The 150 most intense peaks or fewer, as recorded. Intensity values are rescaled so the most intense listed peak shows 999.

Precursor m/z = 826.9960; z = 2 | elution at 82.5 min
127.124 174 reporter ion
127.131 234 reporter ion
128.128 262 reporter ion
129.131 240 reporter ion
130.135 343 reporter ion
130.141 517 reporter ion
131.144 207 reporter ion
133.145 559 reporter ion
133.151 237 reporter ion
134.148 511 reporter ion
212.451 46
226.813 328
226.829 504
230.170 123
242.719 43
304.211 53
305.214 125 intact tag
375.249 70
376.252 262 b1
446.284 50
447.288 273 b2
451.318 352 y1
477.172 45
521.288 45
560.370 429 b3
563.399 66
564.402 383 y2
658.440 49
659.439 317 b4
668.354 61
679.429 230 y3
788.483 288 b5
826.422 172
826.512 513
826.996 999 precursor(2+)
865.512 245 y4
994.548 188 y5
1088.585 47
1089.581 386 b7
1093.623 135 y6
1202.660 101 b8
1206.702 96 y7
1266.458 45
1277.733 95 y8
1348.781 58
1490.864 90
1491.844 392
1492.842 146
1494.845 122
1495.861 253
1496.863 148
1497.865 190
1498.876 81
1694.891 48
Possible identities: {"(+304.21)-AALVEWDLK(+304.21)": "99%"}
Modifications: a TMTpro tag on the N-terminus and a TMTpro tag on K9
Formula: C65[13C]14H127N13[15N]4O20
Calculated monoisotopic mass: 1651.9794 Da
Error: -1.2 ppm
Intensity explained: 68%
Backbone bonds with an ion: 8 of 8
From protein: Dipeptidyl anminopeptidase (Bd2519, Q6MK90)
Protein positions: 257-265
Protein's organism: Bdellovibrio bacteriovorus
Observed mass: 1651.977 Da
Order not fixed by the main ion series: none

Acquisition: Biological source: Bdellovibrio bacteriovorus HD100. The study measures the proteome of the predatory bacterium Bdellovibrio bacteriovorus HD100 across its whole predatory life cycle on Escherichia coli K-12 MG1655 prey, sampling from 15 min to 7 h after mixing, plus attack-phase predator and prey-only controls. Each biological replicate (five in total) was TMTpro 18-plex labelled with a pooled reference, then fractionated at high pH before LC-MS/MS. Sample details: strain: HD100 and K-12 MG1655; material: cell pellet; genotype: wild type; medium: Ca/HEPES buffer. Enzyme used for proteolysis: trypsin. Data acquired on Orbitrap Fusion Lumos.